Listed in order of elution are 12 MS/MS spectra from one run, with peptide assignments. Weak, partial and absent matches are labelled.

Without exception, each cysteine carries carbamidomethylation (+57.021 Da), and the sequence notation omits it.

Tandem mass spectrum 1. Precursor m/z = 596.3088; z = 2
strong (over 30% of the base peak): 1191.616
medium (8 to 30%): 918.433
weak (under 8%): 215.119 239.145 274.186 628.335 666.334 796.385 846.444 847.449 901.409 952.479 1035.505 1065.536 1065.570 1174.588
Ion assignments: 274.186 is y2, 901.409 is b8-NH3, 918.433 is b8, 1035.505 is y9, 1191.616 is p
Matches: {"RAEGIEFDVR": "60%"}

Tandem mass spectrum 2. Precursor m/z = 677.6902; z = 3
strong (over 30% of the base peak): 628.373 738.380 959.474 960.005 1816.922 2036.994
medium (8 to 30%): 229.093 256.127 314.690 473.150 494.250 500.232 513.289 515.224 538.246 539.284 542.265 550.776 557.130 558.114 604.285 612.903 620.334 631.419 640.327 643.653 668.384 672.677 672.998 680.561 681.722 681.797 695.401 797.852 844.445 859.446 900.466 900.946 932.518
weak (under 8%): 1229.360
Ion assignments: 229.093 is internal-NGG, 314.690 is y5(2+), 539.284 is b6-NH3, 542.265 is y9-NH3(2+), 550.776 is y9(2+), 628.373 is y5, 738.380 is y12(2+), 900.466 is y16-NH3(2+), 959.474 is y17(2+), 1816.922 is y16
Matches: {"ITNGGILVYNENDPEVKR": "90%"}
Formula: C88H143N25O30
Cleavages seen: 5 of 17
Stretches of unproven order: N3-I6, L7-Y9, N10-D13, P14-R18

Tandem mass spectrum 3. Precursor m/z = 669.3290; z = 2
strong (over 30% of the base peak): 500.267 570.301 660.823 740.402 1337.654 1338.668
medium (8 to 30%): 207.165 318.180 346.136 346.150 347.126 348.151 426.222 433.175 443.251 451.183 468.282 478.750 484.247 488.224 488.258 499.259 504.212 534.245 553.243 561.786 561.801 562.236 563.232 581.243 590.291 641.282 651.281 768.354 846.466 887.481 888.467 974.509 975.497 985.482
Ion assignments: 318.180 is internal-FAV, 346.136 is b3-H2O, 433.175 is b4-H2O, 451.183 is b4, 478.750 is y10-H2O(2+), 499.259 is y5, 570.301 is y6, 651.281 is b6-H2O, 660.823 is p-NH3(2+), 740.402 is y8, 768.354 is b7, 887.481 is y9, 974.509 is y10, 1337.654 is p, 1338.668 is p 13C
Matches: {"DTFSFAVAGTHGK": "90%"}
Formula: C60H88N16O19
Cleavages seen: 5 of 12
Stretches of unproven order: D1-F3, A6-V7, G9-K13

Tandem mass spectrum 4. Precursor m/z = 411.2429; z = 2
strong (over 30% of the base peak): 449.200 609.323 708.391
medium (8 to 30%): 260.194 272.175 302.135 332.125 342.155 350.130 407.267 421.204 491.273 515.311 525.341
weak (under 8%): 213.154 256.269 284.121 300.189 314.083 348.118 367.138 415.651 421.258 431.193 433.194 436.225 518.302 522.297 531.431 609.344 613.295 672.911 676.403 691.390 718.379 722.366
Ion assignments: 260.194 is y2, 284.121 is internal-VSD-H2O, 300.189 is b3, 302.135 is internal-VSD, 407.267 is y3, 449.200 is internal-VSDF, 522.297 is y4, 609.323 is y5, 708.391 is y6
Matches: {"IVSDFLK": "98%"}
Formula: C39H64N8O11
Cleavages seen: 5 of 6
Stretches of unproven order: L6-K7

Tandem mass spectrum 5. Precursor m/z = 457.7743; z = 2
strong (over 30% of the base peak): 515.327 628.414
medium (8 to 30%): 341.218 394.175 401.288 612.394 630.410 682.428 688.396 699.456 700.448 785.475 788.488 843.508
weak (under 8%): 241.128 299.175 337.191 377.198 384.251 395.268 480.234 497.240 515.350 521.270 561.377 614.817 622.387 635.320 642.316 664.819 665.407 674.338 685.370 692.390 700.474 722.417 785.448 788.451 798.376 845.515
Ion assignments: 299.175 is internal-ALN, 341.218 is internal-LNL, 401.288 is y3, 497.240 is b6-NH3, 515.327 is y4, 628.414 is y5, 682.428 is y6-NH3, 699.456 is y6, 722.417 is b8-H2O, 843.508 is y8
Matches: {"AGSALNLLR": "99%"}
Formula: C39H71N13O12
Cleavages seen: 5 of 8
Stretches of unproven order: G2-S3, L7-R9

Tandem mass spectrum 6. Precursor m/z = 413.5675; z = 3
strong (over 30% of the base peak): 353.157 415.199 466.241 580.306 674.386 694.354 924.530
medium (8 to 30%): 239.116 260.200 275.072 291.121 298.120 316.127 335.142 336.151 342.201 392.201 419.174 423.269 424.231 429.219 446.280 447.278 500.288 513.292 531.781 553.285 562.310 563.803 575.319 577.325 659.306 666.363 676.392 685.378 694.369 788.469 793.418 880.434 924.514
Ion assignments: 260.200 is y2, 342.201 is internal-IVE, 353.157 is internal-NTH, 415.199 is internal-VEW, 446.280 is y3, 466.241 is internal-NTHI, 513.292 is y8(2+), 575.319 is y4, 674.386 is y5, 793.418 is b7, 924.530 is y7
Matches: {"VNTHIVEWLK": "99%"}
Formula: C58H91N15O15
Cleavages seen: 6 of 9
Stretches of unproven order: V1-N2, H4-I5, L9-K10

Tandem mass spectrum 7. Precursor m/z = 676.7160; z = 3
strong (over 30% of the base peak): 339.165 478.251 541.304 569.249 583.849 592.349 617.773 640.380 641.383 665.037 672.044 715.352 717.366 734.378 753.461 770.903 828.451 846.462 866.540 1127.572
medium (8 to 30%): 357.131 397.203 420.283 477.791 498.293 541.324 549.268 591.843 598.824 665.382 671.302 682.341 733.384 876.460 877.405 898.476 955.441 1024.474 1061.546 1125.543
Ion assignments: 478.251 is y4, 541.304 is b6, 541.324 is b11(2+), 591.843 is b12(2+), 640.380 is b7, 715.352 is y7-H2O, 733.384 is y7, 753.461 is b8, 828.451 is y8-H2O, 846.462 is y8, 866.540 is b9, 1061.546 is y10
Matches: {"AKGGQVVLLTNTLASPTTEK": "90%"}
Formula: C88H154N24O30
Cleavages seen: 9 of 19
Stretches of unproven order: A1-V6, A14-P16, T17-K20

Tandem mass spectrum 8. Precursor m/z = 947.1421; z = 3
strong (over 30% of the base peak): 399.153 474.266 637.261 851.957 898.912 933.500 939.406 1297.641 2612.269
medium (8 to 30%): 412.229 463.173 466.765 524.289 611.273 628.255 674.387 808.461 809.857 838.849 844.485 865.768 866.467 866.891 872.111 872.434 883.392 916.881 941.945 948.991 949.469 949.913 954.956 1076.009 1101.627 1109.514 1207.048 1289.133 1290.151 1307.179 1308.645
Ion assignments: 399.153 is internal-PDAD, 474.266 is y4, 674.387 is y6, 844.485 is y8, 939.406 is b9, 1101.627 is y11, 1109.514 is b11, 1297.641 is y27-H2O(2+), 2612.269 is y27
Matches: {"NIPDADPESGLGSNVGSQGLSIGSLPTTR": "90%"}
Formula: C118H195N35O46
Cleavages seen: 7 of 28
Stretches of unproven order: N1-I2, P3-S9, G10-L11, G12-Q18, G19-S21, I22-G23, S24-L25, P26-R29

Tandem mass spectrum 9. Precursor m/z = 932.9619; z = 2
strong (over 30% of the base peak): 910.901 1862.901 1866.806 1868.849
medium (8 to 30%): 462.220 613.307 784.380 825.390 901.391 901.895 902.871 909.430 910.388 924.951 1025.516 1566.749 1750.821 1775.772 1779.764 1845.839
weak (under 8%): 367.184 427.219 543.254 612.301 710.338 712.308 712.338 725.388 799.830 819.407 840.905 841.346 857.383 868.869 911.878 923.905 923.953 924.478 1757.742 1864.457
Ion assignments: 612.301 is b6, 712.308 is y6, 725.388 is b7, 825.390 is y7, 840.905 is y15(2+), 909.430 is b9-H2O, 923.953 is p-H2O(2+), 1025.516 is y9, 1566.749 is y14
Matches: {"IANPSEIDSLLSDEAYK": "90%"}
Formula: C81H129N19O31
Cleavages seen: 7 of 16
Stretches of unproven order: I1-A2, P4-E6, S9-L10, S12-K17

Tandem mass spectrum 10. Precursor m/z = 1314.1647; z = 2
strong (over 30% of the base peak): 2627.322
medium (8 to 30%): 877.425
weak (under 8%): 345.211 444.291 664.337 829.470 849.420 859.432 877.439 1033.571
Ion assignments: 345.211 is y3, 829.470 is y8, 859.432 is b8-H2O, 877.425 is b8, 1033.571 is y10, 2627.322 is p
Matches: {"LTDIYGDVPYSEAGLGFSQGIVTPK": "60%"}

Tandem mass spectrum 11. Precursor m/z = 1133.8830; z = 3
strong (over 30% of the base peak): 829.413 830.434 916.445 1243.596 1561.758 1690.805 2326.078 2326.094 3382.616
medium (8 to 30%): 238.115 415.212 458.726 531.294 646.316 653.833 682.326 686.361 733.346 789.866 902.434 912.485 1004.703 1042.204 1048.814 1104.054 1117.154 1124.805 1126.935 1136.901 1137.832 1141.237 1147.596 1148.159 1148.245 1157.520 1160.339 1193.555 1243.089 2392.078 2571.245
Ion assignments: 415.212 is y8(2+), 458.726 is y9(2+), 531.294 is y4, 646.316 is internal-PTGINY, 682.326 is y13(2+), 829.413 is y8, 902.434 is y17(2+), 916.445 is y9, 1193.555 is y11, 1561.758 is y15, 1690.805 is y16, 2326.078 is y21
Matches: {"AVIGIDDINYEYTEIEPTGINYSPGGSIENR": "90%"}
Formula: C149H227N37O54
Cleavages seen: 9 of 30
Stretches of unproven order: A1-Y10, E11-E14, P17-T18, G19-I20, N21-Y22, P24-S27, I28-R31

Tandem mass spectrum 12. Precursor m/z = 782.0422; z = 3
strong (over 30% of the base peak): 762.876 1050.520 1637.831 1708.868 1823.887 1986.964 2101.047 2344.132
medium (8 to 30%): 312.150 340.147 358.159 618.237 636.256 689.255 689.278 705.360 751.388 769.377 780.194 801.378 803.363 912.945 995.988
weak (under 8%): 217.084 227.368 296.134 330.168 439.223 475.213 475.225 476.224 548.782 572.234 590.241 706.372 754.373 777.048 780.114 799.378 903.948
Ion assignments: 217.084 is a2, 330.168 is a3, 340.147 is b3-H2O, 358.159 is b3, 476.224 is y8-NH3(2+), 548.782 is y9(2+), 618.237 is b5-H2O, 636.256 is b5, 689.278 is b6-H2O, 705.360 is y12(2+), 754.373 is y13-NH3(2+), 762.876 is y13(2+), 903.948 is y16-NH3(2+), 1050.520 is y18(2+), 1637.831 is y14, 1708.868 is y15, 1823.887 is y16, 1986.964 is y17
Matches: {"EDIYDAIDALEKEAYEISEK": "90%"}
Formula: C103H158N22O40
Cleavages seen: 8 of 19
Stretches of unproven order: E1-D2, A9-E11, K12-K20

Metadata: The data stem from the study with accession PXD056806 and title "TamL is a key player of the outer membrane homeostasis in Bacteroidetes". Taxonomy: Flavobacterium johnsoniae. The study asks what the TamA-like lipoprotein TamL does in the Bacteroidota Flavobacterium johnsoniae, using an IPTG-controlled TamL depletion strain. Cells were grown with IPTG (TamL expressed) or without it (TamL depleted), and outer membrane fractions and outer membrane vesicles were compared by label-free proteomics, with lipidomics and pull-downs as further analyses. The sample: medium: CYE medium. The enzyme used for digestion was trypsin. For these measurements the instrument was timsTOF Pro.